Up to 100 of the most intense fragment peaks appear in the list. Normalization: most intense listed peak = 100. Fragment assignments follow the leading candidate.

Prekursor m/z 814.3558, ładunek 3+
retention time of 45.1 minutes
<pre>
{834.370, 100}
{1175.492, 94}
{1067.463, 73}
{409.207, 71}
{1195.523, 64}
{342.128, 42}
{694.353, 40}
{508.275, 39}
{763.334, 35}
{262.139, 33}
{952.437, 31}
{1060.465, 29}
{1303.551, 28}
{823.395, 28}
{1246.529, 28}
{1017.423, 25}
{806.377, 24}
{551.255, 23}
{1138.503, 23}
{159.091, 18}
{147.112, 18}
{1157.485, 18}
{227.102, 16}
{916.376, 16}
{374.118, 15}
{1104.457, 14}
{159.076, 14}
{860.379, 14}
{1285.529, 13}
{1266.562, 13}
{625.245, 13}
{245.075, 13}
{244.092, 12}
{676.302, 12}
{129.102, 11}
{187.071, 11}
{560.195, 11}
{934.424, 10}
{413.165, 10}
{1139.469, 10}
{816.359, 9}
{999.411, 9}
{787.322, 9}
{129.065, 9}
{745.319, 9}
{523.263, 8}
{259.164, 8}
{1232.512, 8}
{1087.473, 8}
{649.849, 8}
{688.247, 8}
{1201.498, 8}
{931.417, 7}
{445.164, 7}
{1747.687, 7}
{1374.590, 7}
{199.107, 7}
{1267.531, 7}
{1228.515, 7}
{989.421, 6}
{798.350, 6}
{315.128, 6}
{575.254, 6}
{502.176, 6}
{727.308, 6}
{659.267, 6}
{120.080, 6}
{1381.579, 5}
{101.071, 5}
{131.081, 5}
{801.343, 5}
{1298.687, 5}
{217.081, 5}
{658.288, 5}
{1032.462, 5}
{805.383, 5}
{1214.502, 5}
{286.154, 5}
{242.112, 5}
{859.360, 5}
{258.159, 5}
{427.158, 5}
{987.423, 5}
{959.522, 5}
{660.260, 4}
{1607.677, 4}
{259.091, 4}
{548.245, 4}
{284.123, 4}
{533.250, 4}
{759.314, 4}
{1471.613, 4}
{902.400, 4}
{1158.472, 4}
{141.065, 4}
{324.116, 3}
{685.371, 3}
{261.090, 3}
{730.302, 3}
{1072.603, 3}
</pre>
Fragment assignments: {"int AG-CO": 101.07, "Imm-F": 120.08, "int AG": 129.07, "y1-H2O": 129.10, "a2": 131.08, "b2-H2O": 141.07, "y1": 147.11, "b2": 159.08, "Imm-W": 159.09, "int DA": 187.07, "int PE-CO": 199.11, "int ED-CO": 217.08, "int PE": 227.10, "b3-H2O": 242.11, "int DAG": 244.09, "int ED": 245.08, "int WV-CO": 258.16, "int EE": 259.09, "y2": 262.14, "int PDA": 284.12, "int WV": 286.15, "int DAGA": 315.13, "int PED-H2O": 324.12, "int PED": 342.13, "int DEE": 374.12, "y3": 409.21, "int DAPE": 413.17, "y4": 508.28, "a6": 523.26, "b6-H2O": 533.25, "int WVFD": 548.25, "b6": 551.26, "int DEEW": 560.20, "int PDAPED": 625.25, "y5": 694.35, "b8": 763.33, "y6-H2O": 805.38, "y6-NH3": 806.38, "b9-H2O": 816.36, "y6": 823.40, "b9": 834.37, "b10": 931.42, "y7-H2O": 934.42, "y7": 952.44, "b11": 1060.47, "y8": 1067.46, "y9": 1138.50, "b12-H2O": 1157.49, "b12": 1175.49, "y10": 1195.52, "b13-H2O": 1228.52, "b13": 1246.53, "y11": 1266.56, "b14-H2O": 1285.53, "b14": 1303.55, "b15": 1374.59, "y12": 1381.58, "b16-H2O": 1471.61, "y14": 1607.68, "b18": 1747.69}
Leading candidate: ASTGPHPDAPEDAGADEEWVFDK 99%
Molecular formula: C106H149N27O40
Theoretical neutral mass: 2440.0455 Da
Precursor error: +0.0 ppm
Cleavages seen: 17 of 22
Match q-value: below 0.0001
Protein match: Myosin-binding protein C, cardiac-type (Mybpc3, Q3UIK0)
Position in protein: 697-719
Measured neutral mass: 2440.046 Da
Stretches of unproven order: A1-S2, T3-H6, P7-D8

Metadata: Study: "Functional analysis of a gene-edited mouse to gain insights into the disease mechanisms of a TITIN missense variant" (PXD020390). Derived from Mus musculus. The sample: material: heart. The proteins had been digested by trypsin. These spectra were measured on Q Exactive.